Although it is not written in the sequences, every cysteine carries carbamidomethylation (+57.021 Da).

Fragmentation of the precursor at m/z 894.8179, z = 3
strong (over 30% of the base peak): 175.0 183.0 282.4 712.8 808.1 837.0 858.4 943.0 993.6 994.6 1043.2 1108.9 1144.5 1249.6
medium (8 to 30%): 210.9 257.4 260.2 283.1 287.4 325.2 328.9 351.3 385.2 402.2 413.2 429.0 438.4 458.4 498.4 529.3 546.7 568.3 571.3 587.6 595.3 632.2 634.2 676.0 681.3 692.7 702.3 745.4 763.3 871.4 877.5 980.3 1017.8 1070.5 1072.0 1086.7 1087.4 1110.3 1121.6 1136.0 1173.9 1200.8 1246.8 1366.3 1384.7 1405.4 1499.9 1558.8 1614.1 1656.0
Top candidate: GQPIAMVTVIPSSNTVSVRPPYVNR
Assignment confidence: 0.99
Molecular formula: C118H196N34O35S; Error: -0.2 ppm; Explained intensity: 38%; Bond coverage: 11 of 24; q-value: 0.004; Protein: Carcinoembryonic antigen-related cell adhesion molecule 5 (si:ch211-264f5.6, E9QJI4); Position in protein: 61-85; Protein's organism: Danio rerio; Neutral mass: 2681.432 Da
Identified fragments: 175.0 [y1]; 283.1 [b3]; 745.4 [y6]; 763.3 [y21^3]; 837.0 [y15^2]; 943.0 [y17^2]; 993.6 [y18^2]; 1043.2 [y19^2]; 1087.4 [y9]; 1108.9 [y20^2]; 1144.5 [y21^2]; 1200.8 [y22^2]; 1249.6 [y23^2]; 1384.7 [y12-NH3]; 1558.8 [y14-NH3]

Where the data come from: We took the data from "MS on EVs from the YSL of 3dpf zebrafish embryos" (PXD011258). The sample analysed here came from Danio rerio. Digestion of the proteins employed trypsin. MS instrument: LTQ Orbitrap | fragmentation: HCD. Fragment m/z values are accurate only to about 0.5.